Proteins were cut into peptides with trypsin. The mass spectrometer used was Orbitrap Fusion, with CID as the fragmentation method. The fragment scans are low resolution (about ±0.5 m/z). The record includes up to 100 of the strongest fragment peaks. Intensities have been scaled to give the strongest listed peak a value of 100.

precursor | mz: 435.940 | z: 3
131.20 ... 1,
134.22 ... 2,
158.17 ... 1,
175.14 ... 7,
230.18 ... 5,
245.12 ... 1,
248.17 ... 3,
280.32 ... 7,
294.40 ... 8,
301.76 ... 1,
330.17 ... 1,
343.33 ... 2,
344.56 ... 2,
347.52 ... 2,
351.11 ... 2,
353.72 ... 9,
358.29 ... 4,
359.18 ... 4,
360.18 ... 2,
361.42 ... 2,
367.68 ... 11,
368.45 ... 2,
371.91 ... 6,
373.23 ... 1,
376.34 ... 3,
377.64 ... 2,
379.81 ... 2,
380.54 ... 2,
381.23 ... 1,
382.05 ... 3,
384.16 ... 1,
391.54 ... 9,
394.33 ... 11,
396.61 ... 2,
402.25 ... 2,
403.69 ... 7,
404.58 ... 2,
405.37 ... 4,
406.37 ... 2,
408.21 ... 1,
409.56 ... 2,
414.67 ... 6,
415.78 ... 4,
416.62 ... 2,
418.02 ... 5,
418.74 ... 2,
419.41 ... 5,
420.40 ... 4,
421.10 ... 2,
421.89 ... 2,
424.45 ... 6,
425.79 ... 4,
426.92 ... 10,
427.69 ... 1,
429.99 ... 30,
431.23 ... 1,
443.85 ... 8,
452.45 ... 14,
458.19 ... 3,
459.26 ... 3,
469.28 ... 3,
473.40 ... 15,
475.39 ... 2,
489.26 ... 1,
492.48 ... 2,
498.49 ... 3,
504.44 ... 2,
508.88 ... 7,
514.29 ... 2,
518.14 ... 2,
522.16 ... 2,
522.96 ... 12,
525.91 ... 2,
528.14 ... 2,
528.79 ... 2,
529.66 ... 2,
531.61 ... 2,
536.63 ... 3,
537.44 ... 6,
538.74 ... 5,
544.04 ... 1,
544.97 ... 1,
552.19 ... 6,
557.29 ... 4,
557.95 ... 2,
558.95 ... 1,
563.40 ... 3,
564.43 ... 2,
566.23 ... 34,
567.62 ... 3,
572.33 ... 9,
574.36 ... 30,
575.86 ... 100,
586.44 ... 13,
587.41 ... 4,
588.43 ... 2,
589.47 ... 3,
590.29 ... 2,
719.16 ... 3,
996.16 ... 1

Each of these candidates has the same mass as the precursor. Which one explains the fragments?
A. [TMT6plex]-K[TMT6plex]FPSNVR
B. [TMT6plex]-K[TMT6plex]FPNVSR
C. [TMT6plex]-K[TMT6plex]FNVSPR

B, that is, [TMT6plex]-K[TMT6plex]FPNVSR.

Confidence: probable
Marked peaks:
566.23 b6++
429.99 parent-H2O+++
473.40 b4++
522.96 b5++
367.68 b2++
572.33 y5
294.40 b1++
175.14 y1